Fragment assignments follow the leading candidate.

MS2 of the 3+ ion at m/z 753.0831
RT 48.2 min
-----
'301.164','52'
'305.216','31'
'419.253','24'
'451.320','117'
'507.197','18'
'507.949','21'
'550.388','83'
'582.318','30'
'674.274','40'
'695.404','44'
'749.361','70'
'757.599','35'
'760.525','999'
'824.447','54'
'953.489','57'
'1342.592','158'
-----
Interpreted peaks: y1+ 451.320, y2+ 550.388, y4+ 760.525, b1+ 419.253, b2+ 582.318, b3+ 695.404, b4+ 824.447, b5+ 953.489, b10++ 749.361, internal-RSG 301.164, whole tag 305.216
Leading candidate: (+304.21)-NYIEERSGEDPLVK(+304.21), confident, 99%
Mods: a TMTpro tag on the N-terminus and a TMTpro tag on K14
Elemental formula: C87[13C]14H163N21[15N]4O32
Monoisotopic mass: 2256.2247 Da
Error: +1.2 ppm
Explained intensity: 85%
Backbone bonds with an ion: 8 of 13
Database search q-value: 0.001
Source protein: Guanine nucleotide-binding protein G(I)/G(S)/G(O) subunit gamma-11 (GNG11, P61952)
Position in protein: 42-55
Taxon: Homo sapiens

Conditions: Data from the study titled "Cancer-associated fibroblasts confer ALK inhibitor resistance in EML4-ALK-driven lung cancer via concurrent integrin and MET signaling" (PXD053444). The sample was sourced from Homo sapiens. Recorded for this sample: run type: fraction series; extract: whole proteome (no phospho-enrichment); tmt channels: vehicle (DMSO) or ALK inhibitor (AL1), monoculture or coculture with fibroblasts, 4 replicates each; fraction: 09. Digestion of the proteins employed trypsin. Data acquired on Q Exactive.